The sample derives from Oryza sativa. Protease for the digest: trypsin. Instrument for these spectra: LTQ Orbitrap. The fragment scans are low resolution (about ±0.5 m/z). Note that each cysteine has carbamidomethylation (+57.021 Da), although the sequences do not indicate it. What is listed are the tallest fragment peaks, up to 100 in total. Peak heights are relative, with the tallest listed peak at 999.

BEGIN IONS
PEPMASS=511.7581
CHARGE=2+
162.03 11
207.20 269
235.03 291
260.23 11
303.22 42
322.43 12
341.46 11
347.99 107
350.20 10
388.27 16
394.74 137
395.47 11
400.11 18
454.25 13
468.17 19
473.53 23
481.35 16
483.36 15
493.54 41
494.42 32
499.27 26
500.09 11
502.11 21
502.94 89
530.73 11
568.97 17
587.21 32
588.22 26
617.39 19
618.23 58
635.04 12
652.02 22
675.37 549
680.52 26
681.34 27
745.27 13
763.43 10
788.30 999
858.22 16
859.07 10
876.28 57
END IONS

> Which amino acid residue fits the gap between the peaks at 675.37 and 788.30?
Between the peaks lies a gap of 112.93, matching leucine or isoleucine (L/I), for which the residue mass is 113.08.

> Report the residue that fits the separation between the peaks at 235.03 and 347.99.
Observed difference: 112.96. Matching residue: leucine or isoleucine (L/I). Residue mass: 113.08.

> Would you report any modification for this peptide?
No.

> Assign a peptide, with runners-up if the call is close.
SFLGDDQLK
Match confidence: 0.99

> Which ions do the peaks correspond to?
618.23 -> y5; 675.37 -> y6; 788.30 -> y7; 394.74 -> y7++; 235.03 -> b2; 347.99 -> b3; 876.28 -> b8; 502.11 -> b5-H2O; 207.20 -> a2; 502.94 -> p-H2O++

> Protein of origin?
Phosphomannomutase (PMM, Q7XPW5), residues 91 to 99.

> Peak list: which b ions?
b2, b3 and b8.

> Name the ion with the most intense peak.
m/z 788.30: y7, the last 7 residues (LGDDQLK), charge 1+.

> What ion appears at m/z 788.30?
The signal at m/z 788.30 is annotated y7: the last 7 residues (LGDDQLK), charge 1+.